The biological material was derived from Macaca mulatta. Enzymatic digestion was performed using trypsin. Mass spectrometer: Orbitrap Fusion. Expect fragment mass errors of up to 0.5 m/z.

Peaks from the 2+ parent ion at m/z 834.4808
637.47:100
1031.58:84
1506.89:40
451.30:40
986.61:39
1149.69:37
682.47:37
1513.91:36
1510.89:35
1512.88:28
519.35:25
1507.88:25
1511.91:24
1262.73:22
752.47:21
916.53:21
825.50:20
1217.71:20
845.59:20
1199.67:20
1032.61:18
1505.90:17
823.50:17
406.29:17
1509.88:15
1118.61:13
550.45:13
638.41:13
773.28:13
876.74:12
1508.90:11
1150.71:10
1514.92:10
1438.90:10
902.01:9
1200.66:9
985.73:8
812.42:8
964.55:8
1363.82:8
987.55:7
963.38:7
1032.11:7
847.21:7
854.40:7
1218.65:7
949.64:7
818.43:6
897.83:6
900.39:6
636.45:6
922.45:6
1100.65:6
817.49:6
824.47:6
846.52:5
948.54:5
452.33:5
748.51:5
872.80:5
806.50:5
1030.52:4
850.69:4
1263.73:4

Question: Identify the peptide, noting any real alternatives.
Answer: [+304.2071]-TIYYADSVK[+304.2071] [99%]

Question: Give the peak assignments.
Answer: b1 = 406.29, y1 = 451.30, y1 13C = 452.33, b2 = 519.35, y2 = 550.45, y3 = 637.47, y3 13C = 638.41, b3 = 682.47, y4 = 752.47, y5-NH3 = 806.50, a4 = 817.49, y5 = 823.50, y5 13C = 824.47, precursor-H2O²⁺ = 825.50, b4 = 845.59, b4 13C = 846.52, b5 = 916.53, y6 = 986.61, y6 13C = 987.55, b6 = 1031.58, b7-H2O = 1100.65, b7 = 1118.61, y7 = 1149.69, y7 13C = 1150.71, b8-H2O = 1199.67, b8-H2O 13C = 1200.66, b8 = 1217.71, b8 13C = 1218.65, y8 = 1262.73, y8 13C = 1263.73

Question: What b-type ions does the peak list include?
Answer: b1, b2, b3, b4, b5, b6, b7 and b8.

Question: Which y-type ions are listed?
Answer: y1, y2, y3, y4, y5, y6, y7 and y8.

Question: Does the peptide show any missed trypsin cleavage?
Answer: No missed cleavages.